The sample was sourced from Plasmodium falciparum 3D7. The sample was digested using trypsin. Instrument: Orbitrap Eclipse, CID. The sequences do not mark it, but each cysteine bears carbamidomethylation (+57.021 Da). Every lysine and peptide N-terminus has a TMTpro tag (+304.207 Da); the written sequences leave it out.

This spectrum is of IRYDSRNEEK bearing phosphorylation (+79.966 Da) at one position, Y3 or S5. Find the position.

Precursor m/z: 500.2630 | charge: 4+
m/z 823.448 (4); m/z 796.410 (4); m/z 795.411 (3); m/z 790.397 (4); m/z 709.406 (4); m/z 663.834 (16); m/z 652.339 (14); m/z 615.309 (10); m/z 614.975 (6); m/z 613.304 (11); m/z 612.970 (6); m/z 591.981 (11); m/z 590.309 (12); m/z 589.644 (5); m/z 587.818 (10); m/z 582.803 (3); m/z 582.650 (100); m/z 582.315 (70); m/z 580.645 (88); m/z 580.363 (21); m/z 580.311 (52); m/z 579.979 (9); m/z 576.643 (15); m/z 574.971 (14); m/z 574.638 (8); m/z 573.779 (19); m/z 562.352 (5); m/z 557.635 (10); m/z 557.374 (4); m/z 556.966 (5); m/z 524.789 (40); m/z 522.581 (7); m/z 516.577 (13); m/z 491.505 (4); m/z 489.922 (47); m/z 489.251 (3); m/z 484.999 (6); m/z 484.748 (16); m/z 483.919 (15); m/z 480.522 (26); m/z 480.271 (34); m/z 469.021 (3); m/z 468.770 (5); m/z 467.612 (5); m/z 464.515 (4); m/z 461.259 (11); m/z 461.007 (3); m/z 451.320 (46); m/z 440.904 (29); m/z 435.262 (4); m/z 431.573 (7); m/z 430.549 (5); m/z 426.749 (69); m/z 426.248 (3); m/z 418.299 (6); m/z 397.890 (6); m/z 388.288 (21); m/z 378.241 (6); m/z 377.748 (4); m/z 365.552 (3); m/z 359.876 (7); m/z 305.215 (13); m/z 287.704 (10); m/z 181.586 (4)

S5 carries the modification: IRYDS[Phospho]RNEEK. Compatible with b4(2+) at 426.749 and y6(2+) at 573.779: S5. Not compatible: Y3.

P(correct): 99%
Identified fragments:
- 451.320: y1
- 580.363: y2
- 709.406: y3
- 823.448: y4
- 573.779: y6(2+)
- 418.299: b1
- 287.704: b2(2+)
- 426.749: b4(2+)
- 430.549: b7(3+)
- 516.577: b9(3+)
- 562.352: y2-18
- 524.789: y6-98(2+)
- 663.834: y8-98(2+)
- 557.374: b2-17
- 461.259: b5-98(2+)
- 305.215: intact tag